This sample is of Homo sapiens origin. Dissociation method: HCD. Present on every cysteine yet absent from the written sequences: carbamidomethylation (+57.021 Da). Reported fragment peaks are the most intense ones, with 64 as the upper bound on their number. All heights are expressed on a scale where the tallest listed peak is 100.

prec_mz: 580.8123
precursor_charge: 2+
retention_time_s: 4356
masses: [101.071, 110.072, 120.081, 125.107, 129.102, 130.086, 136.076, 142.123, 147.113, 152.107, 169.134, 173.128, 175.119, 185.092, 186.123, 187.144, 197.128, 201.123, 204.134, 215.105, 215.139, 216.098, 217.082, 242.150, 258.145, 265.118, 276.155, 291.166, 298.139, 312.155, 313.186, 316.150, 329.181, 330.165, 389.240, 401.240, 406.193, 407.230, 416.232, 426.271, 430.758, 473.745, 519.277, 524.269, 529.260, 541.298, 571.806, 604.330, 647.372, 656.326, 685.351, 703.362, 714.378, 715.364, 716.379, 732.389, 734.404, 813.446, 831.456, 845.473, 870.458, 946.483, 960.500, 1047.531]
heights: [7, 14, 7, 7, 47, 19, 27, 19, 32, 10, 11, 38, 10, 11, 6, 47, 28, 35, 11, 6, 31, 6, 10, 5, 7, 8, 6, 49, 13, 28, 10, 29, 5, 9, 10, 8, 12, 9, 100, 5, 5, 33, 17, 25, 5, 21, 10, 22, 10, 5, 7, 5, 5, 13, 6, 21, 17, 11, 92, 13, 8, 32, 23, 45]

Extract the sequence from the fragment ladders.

The precursor ion at m/z 580.8123 carries charge 2+, so its neutral mass is 1159.610 Da.

y-ion ladder, read starting at the C-terminus, from H2O plus a proton (19.018):
y1 147.113: +128.095 = K
y2 204.134: +57.021 = G
y3 291.166: +87.032 = S
y4 406.193: +115.027 = D
y5 519.277: +113.084 = L/I
y6 647.372: +128.095 = K
y7 734.404: +87.032 = S
y8 831.456: +97.052 = P
y9 946.483: +115.027 = D
y10 1047.531: +101.048 = T
What is left from the last y ion to MH+: 113.09 = L/I

From the N-terminus, the b series, with one proton (1.007) as its origin:
b2 215.139: +214.132 = a mass that would fit L/I + T
b3 330.165: +115.026 = D
b 870.458: +540.293 = residues left unassigned
From the end of the b ladder to the whole peptide (MH+, less water): 272.15 = residues left unassigned

The spectrum is assigned to LTDPSKLDSGK, calculated mass 1159.608 Da. Caveat: nothing in these steps tells L from I.

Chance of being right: 99%
Explained peaks: 129.102: y1-H2O, 130.086: y1-NH3, 147.113: y1, 185.092: internal PS, 186.123: y2-H2O, 187.144: a2, 197.128: b2-H2O, 204.134: y2, 215.139: b2, 217.082: internal TD, 291.166: y3, 298.139: internal LDS-H2O, 312.155: b3-H2O, 313.186: internal PSK, 316.150: internal LDS, 330.165: b3, 406.193: y4, 407.230: y8-H2O^2, 416.232: y8^2, 426.271: internal PSKL, 473.745: y9^2, 519.277: y5, 524.269: y10^2, 541.298: internal PSKLD, 571.806: precursor-H2O^2, 647.372: y6, 734.404: y7, 813.446: y8-H2O, 831.456: y8, 870.458: b8, 946.483: y9, 1047.531: y10